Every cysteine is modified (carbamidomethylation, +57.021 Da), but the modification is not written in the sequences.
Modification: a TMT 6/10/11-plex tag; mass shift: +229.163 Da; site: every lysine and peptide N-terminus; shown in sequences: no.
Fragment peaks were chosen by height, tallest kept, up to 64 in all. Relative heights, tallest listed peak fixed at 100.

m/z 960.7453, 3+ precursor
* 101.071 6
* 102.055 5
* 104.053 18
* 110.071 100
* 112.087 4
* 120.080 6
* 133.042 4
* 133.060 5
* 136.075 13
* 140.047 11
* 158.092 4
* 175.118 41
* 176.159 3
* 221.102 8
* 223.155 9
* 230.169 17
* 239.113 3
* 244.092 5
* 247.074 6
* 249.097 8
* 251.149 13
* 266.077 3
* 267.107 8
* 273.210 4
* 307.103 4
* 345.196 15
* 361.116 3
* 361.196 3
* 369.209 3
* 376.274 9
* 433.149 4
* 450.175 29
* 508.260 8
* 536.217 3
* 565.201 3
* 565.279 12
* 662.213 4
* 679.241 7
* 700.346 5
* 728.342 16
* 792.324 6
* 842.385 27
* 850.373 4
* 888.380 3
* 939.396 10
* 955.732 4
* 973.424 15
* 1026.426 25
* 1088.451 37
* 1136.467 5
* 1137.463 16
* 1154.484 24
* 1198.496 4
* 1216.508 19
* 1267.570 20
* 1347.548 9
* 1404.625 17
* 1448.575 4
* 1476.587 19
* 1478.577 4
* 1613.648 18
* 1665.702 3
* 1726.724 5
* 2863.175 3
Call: DYGYNMDQMEHLQSFINDCDR, probability 0.99
Modified residues: only the fixed ones | Chemical formula: C118[13C]4H179N32[15N]O42S3 | Calculated monoisotopic mass: 2879.2152 Da | Intensity explained: 89% | Cleavages seen: 19 of 20 | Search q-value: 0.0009 | Organism: Nematostella vectensis
Annotated peaks:
- Q immonium, 101.071
- E immonium, 102.055
- M immonium, 104.053
- H immonium, 110.071
- R-NH3 immonium, 112.087
- F immonium, 120.080
- C(cam) immonium, 133.042
- Y immonium, 136.075
- y1-NH3, 158.092
- y1, 175.118
- HL-CO internal, 223.155
- tag ion, 230.169
- EH-CO internal, 239.113
- DQ internal, 244.092
- MD internal, 247.074
- EH-H2O internal, 249.097
- HL internal, 251.149
- EH internal, 267.107
- b1, 345.196
- NMD internal, 361.116
- y3-NH3, 433.149
- y3, 450.175
- b2, 508.260
- y4, 565.201
- b3, 565.279
- y5-NH3, 662.213
- y5, 679.241
- a4, 700.346
- b4, 728.342
- y6, 792.324
- b5, 842.385
- y14-NH3^2, 888.380
- y7, 939.396
- b6, 973.424
- y8, 1026.426
- b7, 1088.451
- y9-H2O, 1136.467
- y9-NH3, 1137.463
- y9, 1154.484
- b8-H2O, 1198.496
- b8, 1216.508
- y10, 1267.570
- b9, 1347.548
- y11, 1404.625
- b10, 1476.587
- b11, 1613.648
- b12, 1726.724

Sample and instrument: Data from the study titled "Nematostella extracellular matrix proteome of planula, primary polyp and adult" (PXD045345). Sample from Nematostella vectensis. The sample: material: decellularized mesoglea (extracellular matrix). Proteolysis: trypsin. Instrument of acquisition: Q Exactive.